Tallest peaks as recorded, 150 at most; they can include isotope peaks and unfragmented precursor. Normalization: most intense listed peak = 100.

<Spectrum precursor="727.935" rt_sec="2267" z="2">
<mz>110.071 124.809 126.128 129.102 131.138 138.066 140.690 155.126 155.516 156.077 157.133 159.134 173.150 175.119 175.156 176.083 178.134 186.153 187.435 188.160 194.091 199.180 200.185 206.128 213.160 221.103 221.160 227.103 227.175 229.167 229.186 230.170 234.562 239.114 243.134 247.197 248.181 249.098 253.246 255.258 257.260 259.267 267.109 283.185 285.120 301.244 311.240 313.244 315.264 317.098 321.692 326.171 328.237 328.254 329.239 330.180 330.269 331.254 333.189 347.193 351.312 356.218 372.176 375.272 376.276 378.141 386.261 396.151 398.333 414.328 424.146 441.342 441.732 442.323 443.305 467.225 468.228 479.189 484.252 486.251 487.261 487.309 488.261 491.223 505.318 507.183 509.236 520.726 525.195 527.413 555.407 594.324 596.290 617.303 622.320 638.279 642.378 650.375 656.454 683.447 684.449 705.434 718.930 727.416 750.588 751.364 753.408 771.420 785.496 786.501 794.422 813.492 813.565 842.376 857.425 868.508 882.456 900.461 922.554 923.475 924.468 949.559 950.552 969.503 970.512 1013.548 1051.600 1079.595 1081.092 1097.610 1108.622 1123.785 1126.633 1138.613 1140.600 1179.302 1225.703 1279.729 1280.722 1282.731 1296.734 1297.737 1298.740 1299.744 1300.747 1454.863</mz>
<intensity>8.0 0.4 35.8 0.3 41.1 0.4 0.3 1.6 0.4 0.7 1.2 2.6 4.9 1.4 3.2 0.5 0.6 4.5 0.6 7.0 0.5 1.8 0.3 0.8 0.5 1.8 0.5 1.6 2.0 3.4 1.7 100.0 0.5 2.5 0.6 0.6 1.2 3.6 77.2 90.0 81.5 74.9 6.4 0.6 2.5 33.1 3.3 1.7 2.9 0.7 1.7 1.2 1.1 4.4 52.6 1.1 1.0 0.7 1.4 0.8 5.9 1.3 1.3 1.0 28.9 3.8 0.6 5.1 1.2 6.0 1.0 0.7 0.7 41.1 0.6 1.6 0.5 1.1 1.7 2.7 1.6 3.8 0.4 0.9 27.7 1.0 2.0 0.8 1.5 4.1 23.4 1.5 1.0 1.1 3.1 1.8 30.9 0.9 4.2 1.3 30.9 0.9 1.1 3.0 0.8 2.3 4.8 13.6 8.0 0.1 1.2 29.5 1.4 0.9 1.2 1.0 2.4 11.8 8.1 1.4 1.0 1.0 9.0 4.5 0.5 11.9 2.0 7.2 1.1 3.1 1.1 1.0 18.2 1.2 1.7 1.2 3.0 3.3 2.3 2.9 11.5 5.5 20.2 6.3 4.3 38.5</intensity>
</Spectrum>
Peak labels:
110.071 → Imm-H
126.128 → reporter ion
131.138 → reporter ion
230.170 → cleaved tag
301.244 → a(1)
329.239 → b(1)
356.218 → int(LLE)
372.176 → int(LEE)
376.276 → y(1)
378.141 → int(EEH-18)
396.151 → int(EEH)
414.328 → a(2)
441.732 → y(5)-18^2
442.323 → b(2)
487.309 → y(2)-18
505.318 → y(2)
509.236 → int(LEEH)
525.195 → int(EEHE)
527.413 → a(3)
555.407 → b(3)
642.378 → y(3)
656.454 → a(4)
684.449 → b(4)
718.930 → parent-18^2
753.408 → y(4)-18
771.420 → y(4)
785.496 → a(5)
786.501 → a(5) isotope
813.492 → b(5)
882.456 → y(5)-18
900.461 → y(5)
922.554 → a(6)
950.552 → b(6)
1013.548 → y(6)
1051.600 → a(7)
1079.595 → b(7)
1108.622 → y(7)-18
1126.633 → y(7)
1454.863 → parent
Proposed sequence: (tmt)-VLLEEHEK(tmt)
Confidence: 99%
Lower-ranked matches: none
Molecular formula: C60[13C]8H113N13[15N]2O19
Intensity explained: 55%
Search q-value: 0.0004

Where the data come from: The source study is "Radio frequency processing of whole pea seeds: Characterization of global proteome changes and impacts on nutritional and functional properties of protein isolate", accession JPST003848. Derived from Lathyrus oleraceus subsp. oleraceus. Yellow pea seeds were treated with radio frequency processing and the protein isolate was analysed by TMT-labelled global proteomics. Runs are fractions of two TMT plexes; the mixed conditions are labelled within each run. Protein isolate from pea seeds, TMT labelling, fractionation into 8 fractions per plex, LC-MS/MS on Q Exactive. Sample conditions: material: seed protein isolate. The digestion used trypsin. Acquisition was done on Q Exactive.